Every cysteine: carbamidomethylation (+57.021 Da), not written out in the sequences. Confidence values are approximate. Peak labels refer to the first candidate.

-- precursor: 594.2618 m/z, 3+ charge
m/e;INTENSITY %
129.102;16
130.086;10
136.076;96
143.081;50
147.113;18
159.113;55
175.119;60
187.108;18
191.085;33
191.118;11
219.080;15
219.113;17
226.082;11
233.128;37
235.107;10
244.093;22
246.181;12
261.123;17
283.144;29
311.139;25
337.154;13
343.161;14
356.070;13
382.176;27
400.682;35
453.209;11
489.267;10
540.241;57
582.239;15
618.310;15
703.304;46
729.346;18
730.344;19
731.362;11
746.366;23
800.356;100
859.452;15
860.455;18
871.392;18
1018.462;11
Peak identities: 175.119 is y1 +R; 453.209 is y3 +YD; 540.241 is y4 +S; 703.304 is y5 +Y; 800.356 is y6 +P; 400.682 is y6++; 871.392 is y7 +A; 1018.462 is y8 +F; 219.080 is b2 +SM; 582.239 is b5-H2O; 191.085 is a2; 191.118 is internal FA-CO; 219.113 is internal FA; 233.128 is internal PY-CO; 235.107 is internal AY; 261.123 is internal PY; 283.144 is internal YF-CO; 311.139 is internal YF; 382.176 is internal YFA; 136.076 is immonium Y
Top hit: SMYFAYFAPYSYDR
Match probability: 0.99
Mods: none
Molecular formula: C86H109N17O23S
Monoisotopic mass: 1779.7603 Da
Mass error: +1.8 ppm
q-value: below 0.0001
From protein: Zinc carboxypeptidase (VSAL_II0079, B6EQ65)
Protein positions: 103-116
Species: Aliivibrio salmonicida
Observed mass: 1779.764 Da

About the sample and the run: Organism: Aliivibrio salmonicida LFI1238. Recorded for this sample: strain: LFI1238; medium: minimal medium with 1% beta-chitin as sole carbon source; time: mid-exponential phase. The digest was prepared with trypsin. Instrument and fragmentation method: Q Exactive, HCD.